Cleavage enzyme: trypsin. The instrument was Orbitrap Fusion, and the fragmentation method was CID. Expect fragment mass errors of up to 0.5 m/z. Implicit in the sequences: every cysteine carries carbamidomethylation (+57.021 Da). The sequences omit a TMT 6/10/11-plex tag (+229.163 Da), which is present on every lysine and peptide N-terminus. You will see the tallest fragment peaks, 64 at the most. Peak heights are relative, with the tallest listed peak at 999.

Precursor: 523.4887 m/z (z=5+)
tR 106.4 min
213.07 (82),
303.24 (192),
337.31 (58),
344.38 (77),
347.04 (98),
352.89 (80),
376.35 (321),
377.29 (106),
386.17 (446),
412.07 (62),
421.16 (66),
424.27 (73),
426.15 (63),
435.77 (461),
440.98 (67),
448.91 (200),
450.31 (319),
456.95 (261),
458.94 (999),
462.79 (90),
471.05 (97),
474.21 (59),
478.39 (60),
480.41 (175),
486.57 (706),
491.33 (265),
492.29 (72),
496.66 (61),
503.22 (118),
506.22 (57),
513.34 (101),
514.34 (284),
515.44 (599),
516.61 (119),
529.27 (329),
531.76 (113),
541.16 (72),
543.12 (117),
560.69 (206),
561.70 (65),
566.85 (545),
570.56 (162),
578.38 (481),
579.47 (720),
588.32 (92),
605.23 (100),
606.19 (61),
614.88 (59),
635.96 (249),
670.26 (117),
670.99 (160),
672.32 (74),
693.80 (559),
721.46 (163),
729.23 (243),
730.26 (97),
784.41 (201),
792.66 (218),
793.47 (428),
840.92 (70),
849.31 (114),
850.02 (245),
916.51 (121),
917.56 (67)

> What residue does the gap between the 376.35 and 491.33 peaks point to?
The peaks are 114.98 apart, matching aspartate (D) with residue mass 115.03.

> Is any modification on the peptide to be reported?
None.

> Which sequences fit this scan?
KPADWVDDAQIPDVNDK - confident

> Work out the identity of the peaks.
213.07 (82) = n/a,
303.24 (192) = y3++,
337.31 (58) = n/a,
344.38 (77) = n/a,
347.04 (98) = n/a,
352.89 (80) = y4++,
376.35 (321) = y1,
377.29 (106) = y1 isotope,
386.17 (446) = n/a,
412.07 (62) = n/a,
421.16 (66) = n/a,
424.27 (73) = n/a,
426.15 (63) = n/a,
435.77 (461) = b4++,
440.98 (67) = n/a,
448.91 (200) = n/a,
450.31 (319) = n/a,
456.95 (261) = n/a,
458.94 (999) = y6++,
462.79 (90) = n/a,
471.05 (97) = n/a,
474.21 (59) = y2-NH3,
478.39 (60) = n/a,
480.41 (175) = n/a,
486.57 (706) = n/a,
491.33 (265) = y2,
492.29 (72) = y2 isotope,
496.66 (61) = n/a,
503.22 (118) = n/a,
506.22 (57) = n/a,
513.34 (101) = n/a,
514.34 (284) = n/a,
515.44 (599) = y7++,
516.61 (119) = n/a,
529.27 (329) = n/a,
531.76 (113) = n/a,
541.16 (72) = n/a,
543.12 (117) = n/a,
560.69 (206) = n/a,
561.70 (65) = n/a,
566.85 (545) = n/a,
570.56 (162) = n/a,
578.38 (481) = b6++,
579.47 (720) = y8++,
588.32 (92) = y3-NH3,
605.23 (100) = y3,
606.19 (61) = n/a,
614.88 (59) = y9++,
635.96 (249) = b7++,
670.26 (117) = n/a,
670.99 (160) = n/a,
672.32 (74) = y10++,
693.80 (559) = b8++,
721.46 (163) = n/a,
729.23 (243) = b9++,
730.26 (97) = n/a,
784.41 (201) = n/a,
792.66 (218) = n/a,
793.47 (428) = n/a,
840.92 (70) = n/a,
849.31 (114) = n/a,
850.02 (245) = n/a,
916.51 (121) = y6,
917.56 (67) = y6 isotope

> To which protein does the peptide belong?
Calnexin 1 (PAPYR_8154, A0ABQ8UFE8), residues 254 to 270.

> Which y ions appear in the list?
y1, y2, y3, y4, y6, y7, y8, y9 and y10.